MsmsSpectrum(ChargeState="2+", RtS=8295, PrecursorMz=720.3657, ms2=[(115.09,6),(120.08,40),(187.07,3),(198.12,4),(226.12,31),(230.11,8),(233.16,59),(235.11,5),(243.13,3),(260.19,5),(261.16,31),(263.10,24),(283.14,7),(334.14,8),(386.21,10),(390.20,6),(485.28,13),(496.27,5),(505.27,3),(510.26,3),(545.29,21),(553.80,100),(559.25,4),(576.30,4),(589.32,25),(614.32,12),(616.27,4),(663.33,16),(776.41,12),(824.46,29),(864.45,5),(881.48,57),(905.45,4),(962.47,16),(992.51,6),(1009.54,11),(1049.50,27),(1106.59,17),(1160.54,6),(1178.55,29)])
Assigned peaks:
- y2, 230.11
- y3, 386.21
- y4, 485.28
- y5, 614.32
- y7, 824.46
- y8, 881.48
- y9, 1009.54
- y9^2, 505.27
- y10, 1106.59
- y10^2, 553.80
- y11^2, 589.32
- b2, 263.10
- b3, 334.14
- b5, 559.25
- b6, 616.27
- y8-NH3, 864.45
- y9-NH3, 992.51
- y9-H2O^2, 496.27
- y10-NH3^2, 545.29
- a2, 235.11
- int(DA), 187.07
- int(PQ-CO), 198.12
- int(PQ), 226.12
- int(IE), 243.13
- int(PQG), 283.14
- Imm-F, 120.08
Best hit: FDAPQGPIEVRPN 99%
Formula: C64H98N18O20 | Monoisotopic mass: 1438.7205 Da | Mass error: -2.5 ppm | Matched intensity: 67% | Bond coverage: 9 of 12 | Order not shown by the fragments: F1-D2, P7-I8, P12-N13

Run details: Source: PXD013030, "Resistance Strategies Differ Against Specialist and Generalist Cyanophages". The sample: organism: Synechococcus; treatment: cyanophage infection. The protease used was trypsin. Data were collected with HCD fragmentation on Q Exactive.